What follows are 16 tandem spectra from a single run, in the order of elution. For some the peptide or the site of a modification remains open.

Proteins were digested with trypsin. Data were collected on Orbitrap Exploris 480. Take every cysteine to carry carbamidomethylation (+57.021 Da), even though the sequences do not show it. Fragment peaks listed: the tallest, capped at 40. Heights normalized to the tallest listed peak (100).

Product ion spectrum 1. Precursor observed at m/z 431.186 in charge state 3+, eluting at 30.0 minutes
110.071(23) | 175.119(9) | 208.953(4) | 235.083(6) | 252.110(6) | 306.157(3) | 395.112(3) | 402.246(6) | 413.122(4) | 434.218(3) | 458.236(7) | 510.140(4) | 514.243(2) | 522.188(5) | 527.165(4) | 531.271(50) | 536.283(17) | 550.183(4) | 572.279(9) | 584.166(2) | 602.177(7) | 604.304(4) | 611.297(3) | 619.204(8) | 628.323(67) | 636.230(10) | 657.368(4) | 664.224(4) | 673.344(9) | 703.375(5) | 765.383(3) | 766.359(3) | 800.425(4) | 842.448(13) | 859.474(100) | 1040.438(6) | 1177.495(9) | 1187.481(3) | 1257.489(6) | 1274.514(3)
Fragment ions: 628.323 = y5, 531.271 = y4, 110.071 = imm(H), 636.230 = a5, 175.119 = y1, 1177.495 = y9, 235.083 = b2-NH3, 252.110 = b2, 1040.438 = y8, 413.122 = internal-HCD, 664.224 = b5, 510.140 = b4-NH3, 550.183 = internal-HCDH, 527.165 = b4, 395.112 = b3-NH3, 434.218 = y3, 765.383 = y6, 611.297 = y5-NH3, 514.243 = y4-NH3
Best candidate: NHCDHPPCVR
Certainty: 99%
Molecular formula: C51H78N20O16S2
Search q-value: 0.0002
Specificity: one end was not made by the enzyme
Order not fixed by the main ion series: C3-D4, C8-V9

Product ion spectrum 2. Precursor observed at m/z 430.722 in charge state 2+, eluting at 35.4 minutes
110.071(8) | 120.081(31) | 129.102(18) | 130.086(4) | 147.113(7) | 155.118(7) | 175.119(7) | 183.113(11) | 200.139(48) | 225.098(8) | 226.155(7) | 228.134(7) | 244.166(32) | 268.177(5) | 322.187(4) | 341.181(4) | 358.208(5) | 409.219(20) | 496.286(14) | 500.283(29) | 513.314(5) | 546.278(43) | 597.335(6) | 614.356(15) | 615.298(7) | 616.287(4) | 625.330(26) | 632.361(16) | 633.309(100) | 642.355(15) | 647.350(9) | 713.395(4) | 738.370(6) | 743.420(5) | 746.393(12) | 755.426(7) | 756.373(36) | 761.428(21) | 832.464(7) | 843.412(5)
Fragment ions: 633.309 = y5, 200.139 = a2, 546.278 = y4, 120.081 = imm(F), 409.219 = y3, 746.393 = y6, 225.098 = internal-SH, 110.071 = imm(H), 175.119 = y1, 615.298 = y5-H2O, 228.134 = b2, 322.187 = y2, 616.287 = y5-NH3
Best candidate: NLSHSFR
Certainty: 99%
Molecular formula: C37H57N13O11
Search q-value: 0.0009
Specificity: one end was not made by the enzyme
Order not fixed by the main ion series: none

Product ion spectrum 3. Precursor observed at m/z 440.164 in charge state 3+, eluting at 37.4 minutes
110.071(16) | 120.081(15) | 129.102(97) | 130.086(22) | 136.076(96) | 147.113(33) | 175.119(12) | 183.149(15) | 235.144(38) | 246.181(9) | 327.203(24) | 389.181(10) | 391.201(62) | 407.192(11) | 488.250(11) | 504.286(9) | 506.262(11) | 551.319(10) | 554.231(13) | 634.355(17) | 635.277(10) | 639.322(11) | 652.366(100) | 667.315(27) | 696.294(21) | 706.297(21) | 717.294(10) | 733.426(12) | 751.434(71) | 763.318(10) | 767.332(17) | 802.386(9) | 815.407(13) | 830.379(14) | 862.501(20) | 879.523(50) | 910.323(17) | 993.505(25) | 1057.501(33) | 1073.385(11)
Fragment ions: 136.076 = imm(Y), 910.323 = y6, 110.071 = imm(H), 175.119 = y1, 1073.385 = y7, 635.277 = y4
Best candidate: NMYCDHCYR
Certainty: 70%

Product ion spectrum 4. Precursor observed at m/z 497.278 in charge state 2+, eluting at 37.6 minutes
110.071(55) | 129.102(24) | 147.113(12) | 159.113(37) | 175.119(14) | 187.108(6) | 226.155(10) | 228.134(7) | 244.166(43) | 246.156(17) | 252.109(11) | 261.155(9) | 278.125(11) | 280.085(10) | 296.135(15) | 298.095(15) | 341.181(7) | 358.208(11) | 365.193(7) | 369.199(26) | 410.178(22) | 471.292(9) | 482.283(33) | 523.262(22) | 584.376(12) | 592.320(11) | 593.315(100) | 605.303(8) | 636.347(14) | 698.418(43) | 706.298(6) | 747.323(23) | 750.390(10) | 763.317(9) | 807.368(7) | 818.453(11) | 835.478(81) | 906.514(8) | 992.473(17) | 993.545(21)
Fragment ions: 835.478 = y7, 110.071 = imm(H), 244.166 = y2, 698.418 = y6, 129.102 = y1-H2O, 523.262 = b5, 410.178 = b4, 993.545 = precursor, 296.135 = b3, 636.347 = b6, 147.113 = y1, 584.376 = y5, 358.208 = y3, 818.453 = y7-NH3, 252.109 = internal-HN, 278.125 = b3-H2O, 750.390 = b7, 226.155 = y2-H2O, 471.292 = y4, 906.514 = y8, 228.134 = internal-NI, 365.193 = internal-HNI, 341.181 = y3-NH3
Best candidate: SAHNILNPK
Certainty: 99%
Molecular formula: C43H72N14O13
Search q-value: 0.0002
Specificity: one end was not made by the enzyme
Order not fixed by the main ion series: none

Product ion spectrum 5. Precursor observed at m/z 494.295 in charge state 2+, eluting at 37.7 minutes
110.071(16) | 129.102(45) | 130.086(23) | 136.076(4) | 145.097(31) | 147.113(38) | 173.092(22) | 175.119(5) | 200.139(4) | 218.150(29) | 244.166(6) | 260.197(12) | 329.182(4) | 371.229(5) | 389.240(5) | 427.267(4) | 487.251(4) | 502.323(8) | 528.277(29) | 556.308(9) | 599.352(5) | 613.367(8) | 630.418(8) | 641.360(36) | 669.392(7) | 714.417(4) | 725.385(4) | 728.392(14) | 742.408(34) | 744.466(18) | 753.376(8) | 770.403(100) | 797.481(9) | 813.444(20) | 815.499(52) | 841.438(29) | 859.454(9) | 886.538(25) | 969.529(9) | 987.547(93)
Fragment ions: 815.499 = y7, 129.102 = y1-H2O, 147.113 = y1, 145.097 = a2, 886.538 = y8, 130.086 = y1-NH3, 173.092 = b2, 744.466 = y6, 728.392 = b7, 260.197 = y2, 797.481 = y7-H2O, 502.323 = y4, 630.418 = y5, 371.229 = y3-H2O, 599.352 = b6, 389.240 = y3, 427.267 = internal-ANKI
Best candidate: TAANKIEIK
Certainty: 99%
Molecular formula: C43H78N12O14
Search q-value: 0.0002
Specificity: one end was not made by the enzyme
Order not fixed by the main ion series: none

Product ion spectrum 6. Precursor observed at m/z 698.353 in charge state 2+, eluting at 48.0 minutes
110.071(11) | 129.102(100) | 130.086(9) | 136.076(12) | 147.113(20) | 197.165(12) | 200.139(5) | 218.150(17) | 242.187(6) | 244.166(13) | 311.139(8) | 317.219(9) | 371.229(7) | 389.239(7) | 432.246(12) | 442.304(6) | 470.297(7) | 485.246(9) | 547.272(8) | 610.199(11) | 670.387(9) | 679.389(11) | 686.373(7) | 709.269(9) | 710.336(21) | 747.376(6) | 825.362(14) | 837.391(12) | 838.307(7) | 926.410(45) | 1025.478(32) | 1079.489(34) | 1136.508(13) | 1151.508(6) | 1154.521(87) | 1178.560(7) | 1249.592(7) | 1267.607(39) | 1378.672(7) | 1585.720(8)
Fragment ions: 129.102 = y1-H2O, 1154.521 = y10, 926.410 = y8, 1267.607 = y11, 1079.489 = b9, 1025.478 = y9, 710.336 = y6, 147.113 = y1, 218.150 = y2, 825.362 = y7, 1136.508 = y10-H2O, 136.076 = imm(Y), 432.246 = y4, 130.086 = y1-NH3, 317.219 = y3, 547.272 = y5, 470.297 = b4, 686.373 = b6, 1178.560 = b10, 1249.592 = b11, 371.229 = b3, 242.187 = b2, 442.304 = a4, 200.139 = y2-H2O
Best candidate: KIEVTDYDDVAK
Certainty: 99%
Molecular formula: C61H98N14O23
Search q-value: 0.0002
Specificity: one end was not made by the enzyme
Order not fixed by the main ion series: none

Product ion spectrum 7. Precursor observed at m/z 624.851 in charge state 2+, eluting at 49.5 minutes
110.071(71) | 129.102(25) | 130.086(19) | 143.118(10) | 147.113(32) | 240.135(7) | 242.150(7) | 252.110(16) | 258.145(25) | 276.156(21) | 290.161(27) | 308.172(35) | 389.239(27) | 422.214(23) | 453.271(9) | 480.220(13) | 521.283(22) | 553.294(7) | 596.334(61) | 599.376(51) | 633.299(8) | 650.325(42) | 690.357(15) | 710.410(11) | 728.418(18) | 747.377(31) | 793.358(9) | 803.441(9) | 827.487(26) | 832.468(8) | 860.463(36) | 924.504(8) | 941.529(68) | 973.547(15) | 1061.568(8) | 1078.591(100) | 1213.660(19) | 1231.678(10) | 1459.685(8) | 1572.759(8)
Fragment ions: 1078.591 = y9, 110.071 = imm(H), 941.529 = y8, 599.376 = y5, 650.325 = b6, 860.463 = b8, 308.172 = b3, 147.113 = y1, 747.377 = b7, 389.239 = y3, 290.161 = b3-H2O, 827.487 = y7, 129.102 = y1-H2O, 258.145 = y2-H2O, 422.214 = b4, 521.283 = b5, 276.156 = y2, 130.086 = y1-NH3, 728.418 = y6, 252.110 = internal-HN, 973.547 = b9, 480.220 = internal-HNVE, 710.410 = y6-H2O, 143.118 = a2, 453.271 = internal-EPIL, 832.468 = a8, 633.299 = b6-NH3, 1061.568 = y9-NH3, 924.504 = y8-NH3
Best candidate: GLHNVEPILEK
Certainty: 99%
Molecular formula: C56H93N15O17
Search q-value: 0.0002
Specificity: one end was not made by the enzyme
Order not fixed by the main ion series: G1-L2

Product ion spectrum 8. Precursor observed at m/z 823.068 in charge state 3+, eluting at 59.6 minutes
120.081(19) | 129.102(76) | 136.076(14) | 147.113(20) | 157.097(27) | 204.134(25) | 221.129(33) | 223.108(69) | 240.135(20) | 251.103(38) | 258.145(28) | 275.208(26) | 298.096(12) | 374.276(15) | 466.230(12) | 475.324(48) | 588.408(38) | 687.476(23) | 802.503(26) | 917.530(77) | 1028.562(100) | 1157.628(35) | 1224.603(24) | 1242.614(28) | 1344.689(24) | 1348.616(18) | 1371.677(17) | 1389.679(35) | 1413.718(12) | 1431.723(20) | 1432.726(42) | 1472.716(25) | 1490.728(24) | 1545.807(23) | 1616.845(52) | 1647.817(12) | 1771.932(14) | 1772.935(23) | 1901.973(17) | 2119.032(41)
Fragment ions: 129.102 = y1-H2O, 223.108 = a2, 251.103 = b2, 1472.716 = b14-NH3, 204.134 = y2, 1344.689 = y13, 1772.935 = y18 13C, 1431.723 = y14, 147.113 = y1, 120.081 = imm(F), 1771.932 = y18, 136.076 = imm(Y), 466.230 = y4, 1413.718 = y14-H2O
Best candidate: SYVGCEGVAISPLRPAGTADFDGK
Certainty: 90%
Molecular formula: C107H167N29O36S
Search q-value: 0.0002
Specificity: one end was not made by the enzyme
Order not fixed by the main ion series: S1-Y2, V3-E6, G7-I10, P12-D20, F21-D22

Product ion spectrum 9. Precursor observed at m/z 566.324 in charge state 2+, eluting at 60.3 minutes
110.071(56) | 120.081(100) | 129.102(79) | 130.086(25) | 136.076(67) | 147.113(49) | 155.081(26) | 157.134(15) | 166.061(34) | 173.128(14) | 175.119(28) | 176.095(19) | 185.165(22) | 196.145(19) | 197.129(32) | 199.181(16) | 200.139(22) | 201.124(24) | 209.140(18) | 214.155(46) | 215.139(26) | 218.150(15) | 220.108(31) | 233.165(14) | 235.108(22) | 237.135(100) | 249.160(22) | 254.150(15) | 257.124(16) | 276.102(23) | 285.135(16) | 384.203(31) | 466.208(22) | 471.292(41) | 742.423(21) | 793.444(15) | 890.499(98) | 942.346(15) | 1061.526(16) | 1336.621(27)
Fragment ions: 890.499 = y8, 129.102 = y1-H2O, 136.076 = imm(Y), 147.113 = y1, 214.155 = a2, 130.086 = y1-NH3, 793.444 = y7
Best candidate: QIPGILAEYK
Certainty: 75%

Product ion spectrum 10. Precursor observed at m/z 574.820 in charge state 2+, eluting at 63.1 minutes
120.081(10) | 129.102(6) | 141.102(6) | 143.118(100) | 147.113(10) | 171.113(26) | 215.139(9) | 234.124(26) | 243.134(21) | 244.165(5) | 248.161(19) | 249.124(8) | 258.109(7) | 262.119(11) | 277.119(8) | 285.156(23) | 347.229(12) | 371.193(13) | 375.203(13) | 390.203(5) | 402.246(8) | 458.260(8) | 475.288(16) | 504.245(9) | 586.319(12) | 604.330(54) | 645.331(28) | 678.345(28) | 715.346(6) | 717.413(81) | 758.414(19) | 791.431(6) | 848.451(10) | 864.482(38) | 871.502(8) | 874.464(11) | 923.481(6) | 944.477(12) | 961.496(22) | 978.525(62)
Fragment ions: 143.118 = a2, 717.413 = y6, 978.525 = y8, 604.330 = y5, 864.482 = y7, 171.113 = b2, 234.124 = internal-NF-CO, 285.156 = b3, 961.496 = y8-NH3, 243.134 = internal-LE, 248.161 = y2, 475.288 = y4, 375.203 = internal-INF, 371.193 = internal-LEQ, 347.229 = y3, 586.319 = y5-H2O, 262.119 = internal-NF, 120.081 = imm(F), 147.113 = y1, 504.245 = internal-NFLE, 215.139 = internal-LE-CO, 458.260 = y4-NH3, 258.109 = internal-EQ, 129.102 = y1-H2O, 390.203 = internal-FLE
Best candidate: GINFLEQVTK
Certainty: 99%
Molecular formula: C52H85N13O16
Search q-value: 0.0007
Specificity: one end was not made by the enzyme
Order not fixed by the main ion series: G1-I2

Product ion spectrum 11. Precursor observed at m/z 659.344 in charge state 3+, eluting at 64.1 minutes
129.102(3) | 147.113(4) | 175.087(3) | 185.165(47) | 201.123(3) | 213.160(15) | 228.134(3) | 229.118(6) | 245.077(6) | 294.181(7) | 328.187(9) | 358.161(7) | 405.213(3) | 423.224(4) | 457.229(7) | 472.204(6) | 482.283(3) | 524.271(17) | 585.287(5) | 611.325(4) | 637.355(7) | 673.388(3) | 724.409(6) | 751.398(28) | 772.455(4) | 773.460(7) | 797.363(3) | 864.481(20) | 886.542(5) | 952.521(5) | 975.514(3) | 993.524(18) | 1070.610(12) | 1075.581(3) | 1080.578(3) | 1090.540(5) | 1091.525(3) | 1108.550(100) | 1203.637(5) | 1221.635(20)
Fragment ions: 724.409 = y6, 952.521 = y8, 611.325 = y5, 1080.578 = y9, 482.283 = y4
Best candidate: PAQALSQEAQEVLEGHLR
Certainty: 90%
Molecular formula: C84H138N26O29
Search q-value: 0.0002
Order not fixed by the main ion series: P1-A9, E11-V12, G15-R18

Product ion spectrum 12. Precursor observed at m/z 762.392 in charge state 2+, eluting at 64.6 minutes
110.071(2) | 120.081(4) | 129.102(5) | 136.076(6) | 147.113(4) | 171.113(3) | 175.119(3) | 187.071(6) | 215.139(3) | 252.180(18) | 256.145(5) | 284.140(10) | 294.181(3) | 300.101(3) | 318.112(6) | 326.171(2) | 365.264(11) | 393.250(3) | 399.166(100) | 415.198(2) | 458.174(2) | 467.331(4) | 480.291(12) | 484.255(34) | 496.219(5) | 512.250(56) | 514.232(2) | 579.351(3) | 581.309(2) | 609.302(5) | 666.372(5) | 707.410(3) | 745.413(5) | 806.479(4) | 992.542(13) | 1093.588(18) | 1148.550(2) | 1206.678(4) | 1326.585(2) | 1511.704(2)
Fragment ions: 1093.588 = y10, 992.542 = y9, 318.112 = b3, 187.071 = b2, 129.102 = y1-H2O, 1206.678 = y11, 120.081 = imm(F), 147.113 = y1, 806.479 = y7, 294.181 = y2, 707.410 = y6, 579.351 = y5, 393.250 = y3, 300.101 = b3-H2O, 514.232 = b5-H2O
Best candidate: EGMLTGEVQSVVFK
Certainty: 99%
Molecular formula: C67H110N16O22S
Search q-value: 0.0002
Specificity: one end was not made by the enzyme
Order not fixed by the main ion series: E1-G2, G6-E7, S10-V11

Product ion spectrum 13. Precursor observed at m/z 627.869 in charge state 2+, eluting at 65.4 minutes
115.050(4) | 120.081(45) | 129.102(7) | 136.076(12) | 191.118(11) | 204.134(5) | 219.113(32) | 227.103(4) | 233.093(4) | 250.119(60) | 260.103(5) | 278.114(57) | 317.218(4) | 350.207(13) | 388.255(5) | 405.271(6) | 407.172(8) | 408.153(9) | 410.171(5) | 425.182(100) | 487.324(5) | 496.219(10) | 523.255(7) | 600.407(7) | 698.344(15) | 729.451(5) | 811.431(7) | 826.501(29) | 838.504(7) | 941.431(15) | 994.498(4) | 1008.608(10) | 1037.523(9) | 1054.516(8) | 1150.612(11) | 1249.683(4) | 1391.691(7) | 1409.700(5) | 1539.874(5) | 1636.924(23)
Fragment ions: 1008.608 = b10, 838.504 = b8
Best candidate: KISLEPGILGVE
Certainty: 55%

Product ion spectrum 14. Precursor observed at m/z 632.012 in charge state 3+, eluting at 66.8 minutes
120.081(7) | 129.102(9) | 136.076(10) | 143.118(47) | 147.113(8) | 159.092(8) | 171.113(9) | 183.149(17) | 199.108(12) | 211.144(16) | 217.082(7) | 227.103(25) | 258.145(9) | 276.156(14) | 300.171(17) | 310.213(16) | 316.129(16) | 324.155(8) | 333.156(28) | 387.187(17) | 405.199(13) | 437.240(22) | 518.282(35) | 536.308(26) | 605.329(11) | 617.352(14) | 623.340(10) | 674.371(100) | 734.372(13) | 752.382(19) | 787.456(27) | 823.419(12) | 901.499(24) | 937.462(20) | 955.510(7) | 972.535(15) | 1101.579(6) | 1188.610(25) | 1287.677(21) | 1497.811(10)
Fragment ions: 674.371 = y6, 143.118 = a2, 518.282 = y4, 787.456 = y7, 536.308 = internal-PEPIV, 227.103 = internal-PE, 1188.610 = y11, 901.499 = y8, 437.240 = internal-IPEP, 1287.677 = y12, 387.187 = y3-H2O, 300.171 = y5-H2O^2, 183.149 = internal-IP-CO, 211.144 = internal-IP, 310.213 = internal-PIV, 972.535 = y9, 617.352 = y5, 276.156 = y2, 405.199 = y3, 199.108 = internal-PE-CO, 1497.811 = y14, 623.340 = internal-PEPIVS, 129.102 = y1-H2O, 258.145 = y2-H2O, 171.113 = b2, 147.113 = y1, 324.155 = internal-PEP, 955.510 = y9-NH3, 217.082 = internal-SE, 1101.579 = y10
Best candidate: GIPEPIVSEANLGVIEEK
Certainty: 99%
Molecular formula: C84H140N20O29
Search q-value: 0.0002
Specificity: one end was not made by the enzyme
Order not fixed by the main ion series: G1-I2, P3-E4, P5-I6

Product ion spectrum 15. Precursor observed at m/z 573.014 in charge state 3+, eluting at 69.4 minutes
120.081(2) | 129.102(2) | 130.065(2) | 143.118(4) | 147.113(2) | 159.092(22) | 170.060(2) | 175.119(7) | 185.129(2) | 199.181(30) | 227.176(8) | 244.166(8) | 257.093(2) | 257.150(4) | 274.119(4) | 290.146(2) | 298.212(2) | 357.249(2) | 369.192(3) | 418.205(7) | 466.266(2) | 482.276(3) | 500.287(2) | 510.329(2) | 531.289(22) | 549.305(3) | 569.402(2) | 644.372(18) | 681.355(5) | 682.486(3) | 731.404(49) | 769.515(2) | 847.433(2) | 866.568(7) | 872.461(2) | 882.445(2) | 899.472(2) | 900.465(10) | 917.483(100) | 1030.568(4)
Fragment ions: 244.166 = y2, 866.568 = y8, 143.118 = a2, 682.486 = y6, 569.402 = y5, 769.515 = y7, 357.249 = y3, 129.102 = y1-H2O, 147.113 = y1
Best candidate: GLPPASITNPSLVIIPK
Certainty: 90%
Molecular formula: C80H137N19O22
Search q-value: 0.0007
Specificity: one end was not made by the enzyme
Order not fixed by the main ion series: G1-N9, V13-I14

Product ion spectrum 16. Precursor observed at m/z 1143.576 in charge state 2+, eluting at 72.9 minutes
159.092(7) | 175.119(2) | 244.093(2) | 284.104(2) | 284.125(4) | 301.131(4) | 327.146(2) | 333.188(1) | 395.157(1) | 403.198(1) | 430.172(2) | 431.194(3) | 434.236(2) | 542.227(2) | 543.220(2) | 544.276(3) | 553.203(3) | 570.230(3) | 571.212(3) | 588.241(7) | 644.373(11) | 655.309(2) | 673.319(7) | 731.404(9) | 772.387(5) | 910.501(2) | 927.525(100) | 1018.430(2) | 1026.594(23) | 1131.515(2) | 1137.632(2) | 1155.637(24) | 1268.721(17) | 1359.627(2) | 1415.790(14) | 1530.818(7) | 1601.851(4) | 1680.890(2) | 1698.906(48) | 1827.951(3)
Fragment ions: 927.525 = y9, 1698.906 = y16, 1155.637 = y11, 1026.594 = y10, 1268.721 = y12, 1415.790 = y13, 644.373 = y6, 731.404 = y7, 673.319 = internal-PADFLE, 1530.818 = y14, 159.092 = imm(W), 588.241 = b5, 1601.851 = y15, 301.131 = internal-WN, 284.125 = internal-PAD, 431.194 = internal-PADF, 544.276 = internal-PADFL, 1827.951 = y17, 571.212 = b5-NH3, 570.230 = b5-H2O, 327.146 = b3-H2O, 434.236 = y4, 910.501 = y9-NH3, 244.093 = internal-NE, 1359.627 = b12, 430.172 = internal-WNE, 1018.430 = b9, 1131.515 = b10, 1137.632 = y11-H2O, 175.119 = y1, 1680.890 = y16-H2O, 333.188 = y3
Best candidate: GTWNEPADFLEVPVSPITGTR
Certainty: 99%
Molecular formula: C103H156N26O33
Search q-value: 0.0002
Specificity: one end was not made by the enzyme
Order not fixed by the main ion series: G1-N4, P13-V14, P16-I17, G19-T20